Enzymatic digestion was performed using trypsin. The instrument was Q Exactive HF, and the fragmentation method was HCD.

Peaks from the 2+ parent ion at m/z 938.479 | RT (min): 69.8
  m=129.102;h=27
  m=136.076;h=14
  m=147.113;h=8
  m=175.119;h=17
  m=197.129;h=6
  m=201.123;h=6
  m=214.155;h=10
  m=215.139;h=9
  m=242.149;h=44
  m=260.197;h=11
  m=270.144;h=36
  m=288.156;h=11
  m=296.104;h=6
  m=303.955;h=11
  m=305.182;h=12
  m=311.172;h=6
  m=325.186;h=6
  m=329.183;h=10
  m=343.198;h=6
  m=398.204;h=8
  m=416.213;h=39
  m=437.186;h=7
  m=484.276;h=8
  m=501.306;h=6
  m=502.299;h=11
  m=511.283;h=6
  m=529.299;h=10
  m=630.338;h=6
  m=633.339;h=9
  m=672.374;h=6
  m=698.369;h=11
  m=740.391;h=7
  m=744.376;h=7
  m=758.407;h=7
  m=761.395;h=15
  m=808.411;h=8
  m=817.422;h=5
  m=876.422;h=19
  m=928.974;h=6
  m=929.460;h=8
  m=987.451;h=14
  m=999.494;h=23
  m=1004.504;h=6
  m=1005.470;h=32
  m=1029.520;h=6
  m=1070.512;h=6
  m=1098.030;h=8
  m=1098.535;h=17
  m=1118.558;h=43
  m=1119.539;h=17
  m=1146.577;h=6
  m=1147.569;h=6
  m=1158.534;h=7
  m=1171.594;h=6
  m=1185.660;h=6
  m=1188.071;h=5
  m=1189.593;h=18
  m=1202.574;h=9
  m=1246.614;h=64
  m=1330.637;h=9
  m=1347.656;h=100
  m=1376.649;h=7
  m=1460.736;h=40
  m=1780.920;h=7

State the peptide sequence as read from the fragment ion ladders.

The uncharged mass of the precursor at m/z 938.479 (2+) is 1874.943 Da.

From the C-terminus, the y series, with water plus one proton (19.018) as its origin:
y1 147.113: +128.095 = K
y2 260.197: +113.084 = L/I
y4 502.299: +242.102 = a gap, perhaps N + Q
y5 633.339: +131.040 = M
y6 761.395: +128.056 = Q
y7 876.422: +115.027 = D
y8 1005.470: +129.048 = E
y9 1118.558: +113.088 = L/I
y10 1189.593: +71.035 = A
y11 1246.614: +57.021 = G
y12 1347.656: +101.042 = T
y13 1460.736: +113.080 = L/I
From the final y ion to the whole peptide (MH+): 415.21 = a gap of unknown composition

The b series goes from the N-terminus, and its starting value is a proton (1.007):
b 288.156: +287.149 = a gap, perhaps M + R
b 416.213: +128.057 = Q
b 529.299: +113.086 = L/I
b 630.338: +101.039 = T
b 758.407: +128.069 = a gap, perhaps Q, or A + G

Partial sequence: [287.149]QLTGALEDQM[242.102]LK. L = Leu or Ile.

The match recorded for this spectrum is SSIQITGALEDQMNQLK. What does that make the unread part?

SSI accounts for the 287.149 gap (calc. 287.148).
NQ accounts for the 242.102 gap (calc. 242.102).
Its calculated mass is 1874.941 Da, and the precursor gives 1874.943.

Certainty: 99%
Explained peaks:
1347.656	y12
1246.614	y11
242.149	IQ internal
1118.558	y9
1460.736	y13
416.213	b4
270.144	b3-18
1005.470	y8
129.102	y1-18
876.422	y7
1189.593	y10
1098.535	b11-17
761.395	y6
987.451	y8-18
502.299	y4
288.156	b3
260.197	y2
214.155	IQ-28 internal
529.299	b5
329.183	SIQ internal
1330.637	y12-17
215.139	IT internal
633.339	y5
929.460	parent-18(2+)
147.113	y1
398.204	b4-18
744.376	y6-17
740.391	b8-18
758.407	b8
197.129	IT-18 internal
311.172	SIQ-18 internal
511.283	b5-18
630.338	b6
325.186	QIT-18 internal
343.198	QIT internal
201.123	SI internal
501.306	a5
1171.594	y10-18